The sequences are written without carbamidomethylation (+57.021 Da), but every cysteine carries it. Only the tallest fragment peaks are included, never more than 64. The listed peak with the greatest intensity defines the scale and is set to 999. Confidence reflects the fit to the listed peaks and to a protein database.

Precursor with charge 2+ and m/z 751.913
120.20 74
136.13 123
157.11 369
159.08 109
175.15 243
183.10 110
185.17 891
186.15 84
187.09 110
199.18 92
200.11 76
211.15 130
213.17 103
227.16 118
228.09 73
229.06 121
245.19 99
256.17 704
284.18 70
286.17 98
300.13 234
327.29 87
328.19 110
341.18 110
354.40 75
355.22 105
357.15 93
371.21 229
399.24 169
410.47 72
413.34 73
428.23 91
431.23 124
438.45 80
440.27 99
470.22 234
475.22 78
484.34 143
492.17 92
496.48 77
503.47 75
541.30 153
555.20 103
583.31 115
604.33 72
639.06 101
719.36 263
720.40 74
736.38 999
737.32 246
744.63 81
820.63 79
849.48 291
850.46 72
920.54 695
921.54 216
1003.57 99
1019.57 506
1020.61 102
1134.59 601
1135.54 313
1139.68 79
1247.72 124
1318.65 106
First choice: LAALDVAIPFWMR
Estimated probability: 99%
Runners-up: none in contention
Modified residues: none
Bonds covered: 9 of 12
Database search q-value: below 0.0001
Source protein: Aldehyde oxidase and xanthine dehydrogenase molybdopterin binding protein (MSMEI_0667, I7FWT1)
Organism: Mycolicibacterium smegmatis
Neutral mass: 1501.811 Da
Labelled peaks:
m/z 120.20: imm. F
m/z 157.11: a2 or y1-18
m/z 159.08: imm. W
m/z 175.15: y1
m/z 185.17: b2
m/z 256.17: b3
m/z 475.22: y3-17
m/z 484.34: b5
m/z 492.17: y3
m/z 583.31: b6
m/z 719.36: y5-17
m/z 720.40: y5-17 iso1
m/z 736.38: y5
m/z 737.32: y5 iso1
m/z 849.48: y6
m/z 850.46: y6 iso1
m/z 920.54: y7
m/z 921.54: y7 iso1
m/z 1019.57: y8
m/z 1020.61: y8 iso1
m/z 1134.59: y9
m/z 1135.54: y9 iso1
m/z 1247.72: y10
m/z 1318.65: y11

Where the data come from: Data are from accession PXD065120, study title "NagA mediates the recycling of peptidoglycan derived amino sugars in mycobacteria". The biological material was derived from Mycolicibacterium smegmatis. Enzymatic digestion was performed using trypsin. The mass spectrometer used for acquisition was Orbitrap Fusion. Fragments were measured at unit resolution, so match them within 0.5 m/z.